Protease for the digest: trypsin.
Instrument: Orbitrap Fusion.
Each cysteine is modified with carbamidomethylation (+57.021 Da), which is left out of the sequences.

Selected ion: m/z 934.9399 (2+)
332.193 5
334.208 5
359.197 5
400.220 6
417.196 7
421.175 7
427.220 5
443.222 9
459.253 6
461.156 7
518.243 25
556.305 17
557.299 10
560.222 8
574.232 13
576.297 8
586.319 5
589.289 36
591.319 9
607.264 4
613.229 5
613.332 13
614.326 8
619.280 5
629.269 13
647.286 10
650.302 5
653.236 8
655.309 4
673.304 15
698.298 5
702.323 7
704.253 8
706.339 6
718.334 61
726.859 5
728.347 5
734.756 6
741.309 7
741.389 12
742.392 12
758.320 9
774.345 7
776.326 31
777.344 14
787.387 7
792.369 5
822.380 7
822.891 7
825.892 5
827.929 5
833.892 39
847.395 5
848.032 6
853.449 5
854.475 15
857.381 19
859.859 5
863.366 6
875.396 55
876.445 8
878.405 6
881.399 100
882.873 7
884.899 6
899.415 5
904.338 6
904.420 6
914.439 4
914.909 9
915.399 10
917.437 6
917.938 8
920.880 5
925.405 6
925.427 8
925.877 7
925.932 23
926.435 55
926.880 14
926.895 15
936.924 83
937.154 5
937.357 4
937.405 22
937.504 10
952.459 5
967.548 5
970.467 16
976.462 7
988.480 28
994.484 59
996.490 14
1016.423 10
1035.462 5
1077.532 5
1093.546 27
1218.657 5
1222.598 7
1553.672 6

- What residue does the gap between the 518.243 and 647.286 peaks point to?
  Measured gap 129.043 versus residue mass 129.043: a match to glutamate (E).

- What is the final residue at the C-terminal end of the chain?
  Residue: lysine (K).

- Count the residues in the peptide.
  16 amino acid residues.

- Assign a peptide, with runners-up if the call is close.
  TTLSDEEVIYEEQQGK
Conf.: confident
Runners-up: -

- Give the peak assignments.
  - y3, 332.193
- internal TLSD, 417.196
- y4-NH3, 443.222
- b5, 518.243
- y5, 589.289
- b6-H2O, 629.269
- b6, 647.286
- y6, 718.334
- b7-H2O, 758.320
- b7, 776.326
- y13 2+, 777.344
- y14 2+, 833.892
- b8-H2O, 857.381
- b8, 875.396
- y7, 881.399
- precursor-H2O 2+, 925.932
- precursor-NH3 2+, 926.435
- b9-H2O, 970.467
- y8-H2O, 976.462
- b9, 988.480
- y8, 994.484
- y9, 1093.546
- y10, 1222.598
- y13, 1553.672